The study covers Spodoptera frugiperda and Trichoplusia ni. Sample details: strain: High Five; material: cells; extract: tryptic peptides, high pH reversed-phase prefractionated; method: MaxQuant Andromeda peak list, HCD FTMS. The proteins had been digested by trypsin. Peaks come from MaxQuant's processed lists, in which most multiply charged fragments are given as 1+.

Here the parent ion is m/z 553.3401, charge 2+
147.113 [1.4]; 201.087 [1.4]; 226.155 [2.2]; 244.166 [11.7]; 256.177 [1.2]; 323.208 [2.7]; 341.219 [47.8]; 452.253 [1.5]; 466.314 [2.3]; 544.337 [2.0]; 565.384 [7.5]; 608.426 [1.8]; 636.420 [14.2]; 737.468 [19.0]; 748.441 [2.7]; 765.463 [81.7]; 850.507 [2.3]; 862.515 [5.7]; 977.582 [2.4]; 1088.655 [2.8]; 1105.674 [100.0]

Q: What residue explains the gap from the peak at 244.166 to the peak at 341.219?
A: With a residue mass of 97.053, proline (P) matches the gap of 97.053.

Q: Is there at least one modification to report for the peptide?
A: No modifications to list.

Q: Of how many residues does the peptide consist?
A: The peptide has 10 residues.

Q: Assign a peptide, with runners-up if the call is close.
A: RVPLVAEPPK
Estimated probability: 0.99
Next best: none close

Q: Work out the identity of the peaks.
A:
ion	m/z
precursor	1105.674
b7	765.463
y3	341.219
a7	737.468
b6	636.420
y2	244.166
b5	565.384
b8	862.515
y3-18	323.208
b7-17	748.441
b4	466.314
y8	850.507
y2-18	226.155
precursor-18^2	544.337
a6	608.426
y4-18	452.253
y1	147.113
int. AE	201.087
b2	256.177

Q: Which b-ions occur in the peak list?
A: b2, b4, b5, b6, b7 and b8.